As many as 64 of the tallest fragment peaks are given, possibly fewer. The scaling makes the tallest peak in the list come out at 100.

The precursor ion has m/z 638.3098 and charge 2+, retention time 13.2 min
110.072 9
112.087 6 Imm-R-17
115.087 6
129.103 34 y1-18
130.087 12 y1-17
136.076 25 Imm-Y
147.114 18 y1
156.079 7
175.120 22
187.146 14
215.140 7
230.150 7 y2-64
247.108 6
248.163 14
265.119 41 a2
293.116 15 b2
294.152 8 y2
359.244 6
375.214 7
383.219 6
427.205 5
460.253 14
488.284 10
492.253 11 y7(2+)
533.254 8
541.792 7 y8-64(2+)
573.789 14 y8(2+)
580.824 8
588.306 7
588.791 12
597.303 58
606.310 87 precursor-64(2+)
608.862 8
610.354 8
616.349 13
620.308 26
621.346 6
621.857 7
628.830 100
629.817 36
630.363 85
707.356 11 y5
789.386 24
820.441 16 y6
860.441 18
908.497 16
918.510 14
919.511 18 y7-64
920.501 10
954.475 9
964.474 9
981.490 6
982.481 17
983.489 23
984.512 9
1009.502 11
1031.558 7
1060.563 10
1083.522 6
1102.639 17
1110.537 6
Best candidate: EYYLREQM(ox)K [99%]
Calculated mass: 1274.5965 Da | Error: +6.7 ppm | Bond coverage: 6 of 8 | Residues whose order the peaks leave open: R5-Q7
Likely co-fragmented peptide: VLRYKEELAR (2+), giving y1 175.12, y3 359.24, y4 488.28, b7 918.51, b9 1102.64

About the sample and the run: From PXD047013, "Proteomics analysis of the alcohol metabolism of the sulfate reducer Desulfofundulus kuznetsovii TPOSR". The sample originates from Desulfofundulus sp. TPOSR. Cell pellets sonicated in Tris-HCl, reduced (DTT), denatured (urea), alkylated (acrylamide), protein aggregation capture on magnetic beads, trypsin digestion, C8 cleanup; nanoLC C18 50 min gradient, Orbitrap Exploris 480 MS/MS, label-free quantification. Recorded for this sample: strain: TPOSR (DSM 110707); genome: GCF_011393055.1; material: cells; treatment: lactate (20 mM) as electron donor; time: mid-exponential phase. The sample was digested using trypsin. How were the spectra acquired? On Orbitrap Exploris 480, using HCD.